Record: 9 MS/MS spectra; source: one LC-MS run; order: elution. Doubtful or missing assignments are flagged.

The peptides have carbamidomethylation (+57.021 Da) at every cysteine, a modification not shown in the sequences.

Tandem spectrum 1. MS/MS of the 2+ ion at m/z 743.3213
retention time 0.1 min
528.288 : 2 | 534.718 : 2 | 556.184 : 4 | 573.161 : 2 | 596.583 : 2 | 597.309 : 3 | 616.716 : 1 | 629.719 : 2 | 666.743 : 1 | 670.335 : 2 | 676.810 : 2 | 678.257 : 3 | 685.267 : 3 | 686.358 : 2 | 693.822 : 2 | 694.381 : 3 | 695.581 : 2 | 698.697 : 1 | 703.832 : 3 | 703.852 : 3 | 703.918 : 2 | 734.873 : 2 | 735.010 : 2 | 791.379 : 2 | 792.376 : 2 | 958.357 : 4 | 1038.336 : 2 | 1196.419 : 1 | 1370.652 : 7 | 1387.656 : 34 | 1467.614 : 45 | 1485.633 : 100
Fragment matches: y8 = 958.357, b4 = 528.288, b6 +SA = 686.358, b5-H2O = 597.309, parent = 1485.633
Top candidate: QRKDSAS[Phospho]EEEAR (confidence 50%); alternatively QRKDS[Phospho]ASEEEAR (confidence 10%)

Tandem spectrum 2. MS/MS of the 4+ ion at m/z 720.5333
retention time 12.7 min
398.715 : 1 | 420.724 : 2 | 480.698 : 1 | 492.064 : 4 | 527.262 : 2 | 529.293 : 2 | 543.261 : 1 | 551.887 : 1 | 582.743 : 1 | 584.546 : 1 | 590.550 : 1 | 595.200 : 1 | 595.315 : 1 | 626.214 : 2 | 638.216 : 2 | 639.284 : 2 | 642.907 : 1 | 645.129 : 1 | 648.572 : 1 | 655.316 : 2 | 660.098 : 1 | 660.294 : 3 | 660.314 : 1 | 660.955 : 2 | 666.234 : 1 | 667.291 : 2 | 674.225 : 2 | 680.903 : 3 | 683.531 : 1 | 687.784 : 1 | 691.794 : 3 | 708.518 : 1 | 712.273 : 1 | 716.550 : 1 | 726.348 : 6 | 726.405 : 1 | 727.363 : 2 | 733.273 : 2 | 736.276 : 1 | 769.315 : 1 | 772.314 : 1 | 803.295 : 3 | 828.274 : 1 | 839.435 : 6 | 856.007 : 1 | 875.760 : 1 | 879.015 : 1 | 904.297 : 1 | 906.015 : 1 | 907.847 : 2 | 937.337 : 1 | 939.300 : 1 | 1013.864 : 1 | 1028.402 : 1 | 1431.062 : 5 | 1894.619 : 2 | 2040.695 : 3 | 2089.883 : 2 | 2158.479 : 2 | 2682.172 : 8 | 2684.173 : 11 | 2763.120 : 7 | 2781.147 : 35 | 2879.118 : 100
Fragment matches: y4 = 527.262, y5 +Q = 655.316, y6 +A = 726.348, y7 +I = 839.435, y17+++ = 660.294, b17+++ = 638.216, b18 +Q = 2040.695, b18+++ = 680.903, b8-H3PO4 = 803.295, b16-H2O++ = 904.297, b17-H2O = 1894.619, b17-H3PO4++ = 907.847, b19-H3PO4++ = 1028.402, parent = 2879.118
Top candidate: KSDGACDS[Phospho]PSSDKENS[Phospho]SQIAQDHQK (confidence 15%); alternatively KSDGACDS[Phospho]PSSDKENSS[Phospho]QIAQDHQK (confidence 15%); alternatively KSDGACDS[Phospho]PSS[Phospho]DKENSSQIAQDHQK (confidence 15%); alternatively KSDGACDS[Phospho]PS[Phospho]SDKENSSQIAQDHQK (confidence 10%)

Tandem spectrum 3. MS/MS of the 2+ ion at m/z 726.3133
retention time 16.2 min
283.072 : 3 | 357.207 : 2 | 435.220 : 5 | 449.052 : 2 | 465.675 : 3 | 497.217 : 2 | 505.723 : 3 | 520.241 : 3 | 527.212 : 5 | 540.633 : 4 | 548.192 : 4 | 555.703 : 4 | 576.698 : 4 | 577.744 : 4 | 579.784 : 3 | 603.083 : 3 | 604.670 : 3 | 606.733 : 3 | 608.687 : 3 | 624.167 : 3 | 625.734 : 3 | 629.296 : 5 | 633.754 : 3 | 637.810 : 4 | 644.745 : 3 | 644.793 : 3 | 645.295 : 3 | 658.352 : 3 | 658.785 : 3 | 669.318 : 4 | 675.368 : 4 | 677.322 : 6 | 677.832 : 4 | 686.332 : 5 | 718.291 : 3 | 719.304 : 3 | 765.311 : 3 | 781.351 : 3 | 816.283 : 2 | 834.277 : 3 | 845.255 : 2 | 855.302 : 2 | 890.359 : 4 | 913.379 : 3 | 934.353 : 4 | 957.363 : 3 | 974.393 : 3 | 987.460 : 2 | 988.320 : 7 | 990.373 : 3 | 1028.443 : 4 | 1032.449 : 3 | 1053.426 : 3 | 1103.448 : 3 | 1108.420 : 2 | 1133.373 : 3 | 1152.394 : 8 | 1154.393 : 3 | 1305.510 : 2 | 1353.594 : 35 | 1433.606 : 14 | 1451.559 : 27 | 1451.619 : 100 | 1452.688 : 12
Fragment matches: y7 = 675.368, b7 = 834.277, b9 +VG = 990.373, b10 +L = 1103.448, b12 +SD = 1305.510, b12-NH3++ = 644.745, parent-H3PO4++ = 677.322, parent = 1451.619
Top candidate: HQSES[Phospho]QGVGLSDK (confidence 50%); alternatively HQS[Phospho]ESQGVGLSDK (confidence 40%)

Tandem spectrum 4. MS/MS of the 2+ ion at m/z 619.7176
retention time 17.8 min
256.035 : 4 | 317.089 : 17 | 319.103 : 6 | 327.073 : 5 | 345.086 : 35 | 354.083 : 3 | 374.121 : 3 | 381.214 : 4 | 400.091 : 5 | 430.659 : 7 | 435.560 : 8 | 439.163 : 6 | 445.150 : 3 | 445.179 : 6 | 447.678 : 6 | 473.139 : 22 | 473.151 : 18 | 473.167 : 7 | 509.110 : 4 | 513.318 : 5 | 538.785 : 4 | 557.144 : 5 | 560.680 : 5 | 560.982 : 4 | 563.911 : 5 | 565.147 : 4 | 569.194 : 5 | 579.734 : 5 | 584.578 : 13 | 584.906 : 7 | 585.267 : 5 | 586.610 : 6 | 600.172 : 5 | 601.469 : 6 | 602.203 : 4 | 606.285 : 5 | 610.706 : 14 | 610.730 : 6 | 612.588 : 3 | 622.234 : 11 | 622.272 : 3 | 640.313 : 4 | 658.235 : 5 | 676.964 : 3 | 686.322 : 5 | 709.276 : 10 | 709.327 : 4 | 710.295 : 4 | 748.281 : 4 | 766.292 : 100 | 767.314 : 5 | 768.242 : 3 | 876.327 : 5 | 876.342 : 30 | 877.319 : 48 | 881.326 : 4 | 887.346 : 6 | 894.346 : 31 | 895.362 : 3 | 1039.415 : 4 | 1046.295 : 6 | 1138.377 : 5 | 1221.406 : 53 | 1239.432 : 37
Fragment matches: y4 = 622.234, y5 +S = 709.276, y6 +G = 766.292, y7 +Q = 894.346, y7++ = 447.678, y8++ +Y[Phospho] = 569.194, b2 +TY[Phospho] = 345.086, b3 +Q = 473.139, y6-H2O = 748.281, y7-H2O = 876.342, y7-NH3 = 877.319, y7-NH3++ = 439.163, y8-NH3++ = 560.680, b2-H2O = 327.073, b5-NH3 = 600.172, b8-H2O = 1046.295, a2 = 317.089, a3 = 445.150, parent-H2O++ = 610.706
Top candidate: TY[Phospho]QGSY[Phospho]GFR (confidence 99%)

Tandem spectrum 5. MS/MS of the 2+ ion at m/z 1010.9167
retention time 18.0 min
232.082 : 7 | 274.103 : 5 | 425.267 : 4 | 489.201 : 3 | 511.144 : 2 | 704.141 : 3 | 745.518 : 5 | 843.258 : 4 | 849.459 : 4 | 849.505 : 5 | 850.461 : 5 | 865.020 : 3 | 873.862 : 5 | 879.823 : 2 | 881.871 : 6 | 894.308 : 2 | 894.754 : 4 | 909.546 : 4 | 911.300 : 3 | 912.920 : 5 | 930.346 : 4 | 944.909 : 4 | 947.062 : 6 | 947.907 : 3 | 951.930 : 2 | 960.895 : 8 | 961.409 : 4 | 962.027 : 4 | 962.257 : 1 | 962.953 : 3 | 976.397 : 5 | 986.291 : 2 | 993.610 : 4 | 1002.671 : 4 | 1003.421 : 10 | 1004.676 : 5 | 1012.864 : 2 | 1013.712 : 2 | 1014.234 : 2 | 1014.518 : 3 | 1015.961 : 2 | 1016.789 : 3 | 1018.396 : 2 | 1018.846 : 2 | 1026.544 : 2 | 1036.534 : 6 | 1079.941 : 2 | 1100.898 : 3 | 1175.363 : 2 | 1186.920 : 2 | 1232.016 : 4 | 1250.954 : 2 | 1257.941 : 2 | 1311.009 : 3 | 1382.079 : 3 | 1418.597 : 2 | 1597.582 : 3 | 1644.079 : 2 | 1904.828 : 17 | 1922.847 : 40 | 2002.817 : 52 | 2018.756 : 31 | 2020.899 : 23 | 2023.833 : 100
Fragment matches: y3 +HIR = 425.267, y7 = 849.459, y12 = 1418.597, y15++ +QTD = 881.871, b8 = 986.291, y7 M+1 = 850.461
Top candidate: EEQTDT[Phospho]SDGESVTHHIR (confidence 45%); alternatively EEQTDTS[Phospho]DGESVTHHIR (confidence 35%)

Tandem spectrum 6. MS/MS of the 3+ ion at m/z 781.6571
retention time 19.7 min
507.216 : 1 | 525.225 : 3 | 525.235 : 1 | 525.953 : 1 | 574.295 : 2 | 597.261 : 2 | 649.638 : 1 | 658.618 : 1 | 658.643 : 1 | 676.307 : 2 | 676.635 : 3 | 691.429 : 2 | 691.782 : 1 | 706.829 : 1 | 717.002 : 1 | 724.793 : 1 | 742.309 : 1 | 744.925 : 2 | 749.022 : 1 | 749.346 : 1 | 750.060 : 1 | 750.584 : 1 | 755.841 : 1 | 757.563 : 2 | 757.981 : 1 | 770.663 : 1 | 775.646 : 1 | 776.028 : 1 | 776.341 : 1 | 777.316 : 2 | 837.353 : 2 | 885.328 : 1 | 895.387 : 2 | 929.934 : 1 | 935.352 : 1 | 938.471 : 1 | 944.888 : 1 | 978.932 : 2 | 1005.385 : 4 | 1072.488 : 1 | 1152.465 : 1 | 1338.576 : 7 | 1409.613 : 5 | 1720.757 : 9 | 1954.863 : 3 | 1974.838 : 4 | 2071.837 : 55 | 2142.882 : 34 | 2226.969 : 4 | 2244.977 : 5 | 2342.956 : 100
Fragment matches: y6 = 574.295, y13 = 1338.576, y14 +A = 1409.613, y17 +PDV = 1720.757, y20 +PSS[Phospho] = 2071.837, y21 +A = 2142.882, y22+++ +E = 757.981, b10 = 1005.385, b17++ = 885.328, y11-H3PO4 = 1072.488, y11-H2O = 1152.465, y18-H3PO4++ = 895.387, b6-H3PO4 = 525.235, parent-H2O+++ = 775.646, parent = 2342.956
Top candidate: AEAPSS[Phospho]PDVAPAGKEDS[Phospho]PSASGR (confidence 85%)

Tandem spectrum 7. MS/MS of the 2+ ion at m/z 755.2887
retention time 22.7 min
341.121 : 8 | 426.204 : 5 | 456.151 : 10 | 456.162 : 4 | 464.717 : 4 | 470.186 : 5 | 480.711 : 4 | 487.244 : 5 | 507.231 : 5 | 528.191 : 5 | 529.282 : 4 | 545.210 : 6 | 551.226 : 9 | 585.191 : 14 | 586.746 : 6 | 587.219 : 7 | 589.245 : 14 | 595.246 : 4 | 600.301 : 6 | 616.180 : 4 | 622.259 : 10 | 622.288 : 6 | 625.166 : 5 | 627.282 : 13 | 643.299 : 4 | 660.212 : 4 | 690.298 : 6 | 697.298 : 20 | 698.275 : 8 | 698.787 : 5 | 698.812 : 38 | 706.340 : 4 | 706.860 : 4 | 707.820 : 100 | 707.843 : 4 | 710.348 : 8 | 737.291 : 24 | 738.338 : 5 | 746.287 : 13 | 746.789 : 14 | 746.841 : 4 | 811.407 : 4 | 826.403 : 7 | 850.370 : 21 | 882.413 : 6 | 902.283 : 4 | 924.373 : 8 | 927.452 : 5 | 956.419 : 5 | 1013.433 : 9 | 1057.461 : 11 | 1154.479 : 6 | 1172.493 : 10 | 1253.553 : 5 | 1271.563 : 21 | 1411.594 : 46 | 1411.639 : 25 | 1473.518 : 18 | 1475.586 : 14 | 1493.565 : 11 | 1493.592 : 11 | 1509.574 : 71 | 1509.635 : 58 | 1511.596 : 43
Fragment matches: y4 = 551.226, y5 +A = 622.259, y6 +D = 737.291, y7 +L = 850.370, y8 +Y = 1013.433, y8++ = 507.231, b6 = 660.212, parent-H2O++ = 746.287, parent-NH3++ = 746.789, parent = 1509.574
Top candidate: QSGGS[Phospho]YLDAECSR (confidence 70%); alternatively QS[Phospho]GGSYLDAECSR (confidence 15%)

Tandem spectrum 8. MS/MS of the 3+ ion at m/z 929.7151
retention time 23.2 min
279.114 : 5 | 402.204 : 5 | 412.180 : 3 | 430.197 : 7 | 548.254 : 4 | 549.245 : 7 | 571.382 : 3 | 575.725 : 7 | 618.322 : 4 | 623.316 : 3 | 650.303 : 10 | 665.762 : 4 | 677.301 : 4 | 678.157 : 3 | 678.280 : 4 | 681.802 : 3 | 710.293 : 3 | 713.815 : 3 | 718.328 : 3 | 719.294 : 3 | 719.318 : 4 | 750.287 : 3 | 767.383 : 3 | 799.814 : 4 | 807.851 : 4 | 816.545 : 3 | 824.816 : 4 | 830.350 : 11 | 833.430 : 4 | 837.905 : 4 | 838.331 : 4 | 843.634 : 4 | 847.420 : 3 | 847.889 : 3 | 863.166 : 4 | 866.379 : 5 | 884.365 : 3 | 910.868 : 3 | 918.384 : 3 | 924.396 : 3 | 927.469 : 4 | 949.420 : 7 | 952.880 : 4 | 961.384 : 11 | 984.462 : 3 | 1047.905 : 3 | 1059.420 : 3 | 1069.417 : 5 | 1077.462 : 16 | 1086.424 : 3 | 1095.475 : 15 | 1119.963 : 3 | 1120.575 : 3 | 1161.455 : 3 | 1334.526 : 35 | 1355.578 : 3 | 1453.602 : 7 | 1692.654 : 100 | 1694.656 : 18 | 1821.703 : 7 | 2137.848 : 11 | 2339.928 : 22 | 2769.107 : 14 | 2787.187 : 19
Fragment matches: y5 = 618.322, y9++ = 575.725, y11 +PS = 1334.526, y14 +PCT = 1692.654, y15++ +Q = 910.868, y16++ +T = 961.384, y18 +SE = 2137.848, y18++ = 1069.417, y19++ +T = 1119.963, y20 +T = 2339.928, b6 = 549.245, b7 +T = 650.303, b9 +SE = 866.379, b11 +TQ = 1095.475, b14 +PCT = 1453.602, y14-NH3++ = 838.331, y16-NH3++ = 952.880, y20-H2O++ = 1161.455, b5-H2O = 430.197, b8-H2O = 719.318, b10-H2O = 949.420, b11-H2O = 1077.462
Top candidate: SSSSVTTSETQPCTPSSSDY[Phospho]SDLQR (confidence 85%)

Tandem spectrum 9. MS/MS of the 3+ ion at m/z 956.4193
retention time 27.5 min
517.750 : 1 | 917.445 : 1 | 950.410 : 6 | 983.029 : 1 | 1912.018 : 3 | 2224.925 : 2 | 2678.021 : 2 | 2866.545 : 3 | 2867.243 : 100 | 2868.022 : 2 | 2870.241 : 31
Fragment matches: y8++ = 517.750, y19 = 2224.925, parent-H2O+++ = 950.410, parent = 2867.243
Top candidate: EEASLLSHS[Phospho]PGTSNQSQPCS[Phospho]PKPIR (confidence 25%); alternatively EEASLLS[Phospho]HSPGTSNQSQPCS[Phospho]PKPIR (confidence 5%); alternatively EEASLLSHSPGTS[Phospho]NQSQPCS[Phospho]PKPIR (confidence 5%); alternatively EEASLLSHSPGTSNQS[Phospho]QPCS[Phospho]PKPIR (confidence 5%)

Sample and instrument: In terms of species, the sample is from Homo sapiens. Lysate digested with EasyPep Mini kit; phosphopeptides enriched with High-Select TiO2 kit; LC-MS/MS. Conditions of this sample: strain: HEK293T; material: cell lysate; extract: TiO2 phosphopeptide enrichment. Peptides were generated by digestion with trypsin.